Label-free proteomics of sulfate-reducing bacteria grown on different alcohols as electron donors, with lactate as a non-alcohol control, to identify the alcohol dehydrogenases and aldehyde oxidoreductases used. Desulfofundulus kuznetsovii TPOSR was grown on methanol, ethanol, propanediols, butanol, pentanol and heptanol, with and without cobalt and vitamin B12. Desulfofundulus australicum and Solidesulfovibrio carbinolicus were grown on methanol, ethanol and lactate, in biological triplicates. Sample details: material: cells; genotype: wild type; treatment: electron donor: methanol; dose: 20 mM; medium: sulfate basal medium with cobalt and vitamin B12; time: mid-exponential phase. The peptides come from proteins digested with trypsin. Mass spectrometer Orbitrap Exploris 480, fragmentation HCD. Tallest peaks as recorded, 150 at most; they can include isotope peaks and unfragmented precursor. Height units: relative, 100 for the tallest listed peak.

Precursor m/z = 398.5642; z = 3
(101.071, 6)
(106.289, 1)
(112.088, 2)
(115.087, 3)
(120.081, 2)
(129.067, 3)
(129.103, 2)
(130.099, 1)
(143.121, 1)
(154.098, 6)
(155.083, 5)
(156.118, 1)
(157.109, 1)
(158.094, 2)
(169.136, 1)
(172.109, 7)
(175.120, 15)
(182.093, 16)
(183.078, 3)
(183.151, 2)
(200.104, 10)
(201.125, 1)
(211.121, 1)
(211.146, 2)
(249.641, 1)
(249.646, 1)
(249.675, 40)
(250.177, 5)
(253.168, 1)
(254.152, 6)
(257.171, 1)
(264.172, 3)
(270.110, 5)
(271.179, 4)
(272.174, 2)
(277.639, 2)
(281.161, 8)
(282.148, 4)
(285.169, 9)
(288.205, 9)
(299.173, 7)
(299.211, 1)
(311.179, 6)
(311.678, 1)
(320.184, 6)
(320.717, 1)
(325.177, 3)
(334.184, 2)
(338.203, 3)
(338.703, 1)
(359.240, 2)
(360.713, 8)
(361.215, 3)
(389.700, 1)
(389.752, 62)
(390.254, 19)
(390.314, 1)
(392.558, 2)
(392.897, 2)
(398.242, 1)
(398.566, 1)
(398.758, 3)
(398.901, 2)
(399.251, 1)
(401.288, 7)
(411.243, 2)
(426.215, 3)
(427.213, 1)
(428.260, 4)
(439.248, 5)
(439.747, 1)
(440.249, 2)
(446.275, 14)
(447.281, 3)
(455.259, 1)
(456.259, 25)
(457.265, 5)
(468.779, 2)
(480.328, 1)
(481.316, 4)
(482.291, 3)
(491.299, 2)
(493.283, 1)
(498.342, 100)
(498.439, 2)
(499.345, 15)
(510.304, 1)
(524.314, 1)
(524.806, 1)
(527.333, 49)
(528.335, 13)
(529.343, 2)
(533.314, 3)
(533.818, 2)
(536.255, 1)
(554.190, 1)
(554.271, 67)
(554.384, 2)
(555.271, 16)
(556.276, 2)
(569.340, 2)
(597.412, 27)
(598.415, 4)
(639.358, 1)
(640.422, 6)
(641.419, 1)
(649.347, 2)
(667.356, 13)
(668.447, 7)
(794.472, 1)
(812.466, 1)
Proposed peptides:
1) GARPGDLVS(-h2o)AIR	likely
Matched peaks:
| m/z | ion |
|---|---|
| 101.071 | a2 |
| 112.088 | immonium R-NH3 |
| 129.067 | b2 |
| 157.109 | y1-H2O |
| 158.094 | y1-NH3 |
| 175.120 | y1 |
| 211.121 | b5-H2O^2 |
| 254.152 | internal-S(-h2o)AI |
| 257.171 | a3 |
| 264.172 | y5^2 |
| 270.110 | internal-PGD |
| 271.179 | y2-NH3 |
| 277.639 | b6^2 |
| 285.169 | b3 |
| 288.205 | y2 |
| 320.717 | y6^2 |
| 325.177 | b7-H2O^2 |
| 334.184 | b7^2 |
| 359.240 | y3 |
| 392.558 | p-H2O^3 |
| 392.897 | p-H2O^3+i |
| 398.566 | p^3 |
| 398.901 | p^3+i |
| 411.243 | y4-NH3 |
| 426.215 | internal-RPGD |
| 428.260 | y4 |
| 439.248 | b5 |
| 440.249 | b5+i |
| 455.259 | y9^2 |
| 510.304 | y5-NH3 |
| 524.314 | y10-H2O^2 |
| 524.806 | y10-NH3^2 |
| 527.333 | y5 |
| 528.335 | y5+i |
| 529.343 | y5+2i |
| 533.314 | y10^2 |
| 533.818 | y10^2+i |
| 536.255 | b6-H2O |
| 554.271 | b6 |
| 555.271 | b6+i |
| 556.276 | b6+2i |
| 639.358 | a7 |
| 640.422 | y6 |
| 641.419 | y6+i |
| 649.347 | b7-H2O |
| 667.356 | b7 |
| 812.466 | y8 |